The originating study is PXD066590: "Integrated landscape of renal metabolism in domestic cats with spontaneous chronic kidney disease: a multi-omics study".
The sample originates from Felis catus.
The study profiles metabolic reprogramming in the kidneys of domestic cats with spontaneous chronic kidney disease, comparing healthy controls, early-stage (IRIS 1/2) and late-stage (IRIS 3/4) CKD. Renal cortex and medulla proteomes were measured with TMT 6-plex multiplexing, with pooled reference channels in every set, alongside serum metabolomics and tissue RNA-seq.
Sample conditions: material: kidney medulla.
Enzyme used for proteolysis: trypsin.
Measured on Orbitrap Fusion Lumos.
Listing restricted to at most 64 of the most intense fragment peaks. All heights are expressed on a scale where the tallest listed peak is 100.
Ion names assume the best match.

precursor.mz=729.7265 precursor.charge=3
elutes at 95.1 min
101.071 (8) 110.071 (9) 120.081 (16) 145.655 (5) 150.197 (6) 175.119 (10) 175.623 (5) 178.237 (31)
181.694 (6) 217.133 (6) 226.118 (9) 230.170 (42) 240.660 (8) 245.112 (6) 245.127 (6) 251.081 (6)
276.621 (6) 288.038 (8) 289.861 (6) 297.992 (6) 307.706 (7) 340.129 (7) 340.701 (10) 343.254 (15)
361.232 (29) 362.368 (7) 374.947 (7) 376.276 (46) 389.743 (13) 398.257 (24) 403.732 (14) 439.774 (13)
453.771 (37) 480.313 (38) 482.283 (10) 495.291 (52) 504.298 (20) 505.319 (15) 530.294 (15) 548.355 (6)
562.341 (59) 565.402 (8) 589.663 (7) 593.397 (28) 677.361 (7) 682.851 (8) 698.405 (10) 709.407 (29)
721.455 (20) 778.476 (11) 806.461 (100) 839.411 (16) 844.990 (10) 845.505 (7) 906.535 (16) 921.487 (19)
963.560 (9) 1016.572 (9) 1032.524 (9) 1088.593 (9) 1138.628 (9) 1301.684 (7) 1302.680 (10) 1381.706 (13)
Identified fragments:
101.07 → immonium Q
110.07 → immonium H
120.08 → immonium F
217.13 → internal PF-CO
230.17 → whole tag
240.66 → b2++
245.13 → internal PF
343.25 → b1
361.23 → b4++
376.28 → y1
389.74 → b5++
403.73 → y5++
453.77 → b6++
480.31 → b2
495.29 → b7-H2O++
504.30 → b7++
505.32 → y2
562.34 → y3
565.40 → a3
593.40 → b3
682.85 → b10-NH3++
709.41 → y4
721.46 → b4
778.48 → b5
806.46 → y5
906.54 → b6
921.49 → y6
1032.52 → y7-NH3
1138.63 → b8
1381.71 → b10
Candidate sequences: {"(tmt)-LHLQGQTMQDPFGEK(tmt)": 0.99}
Chemical formula: C91[13C]8H157N23[15N]2O28S
Precursor mass error: +0.8 ppm
Cleavages seen: 14 of 14
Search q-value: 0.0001
Precursor neutral mass: 2186.158 Da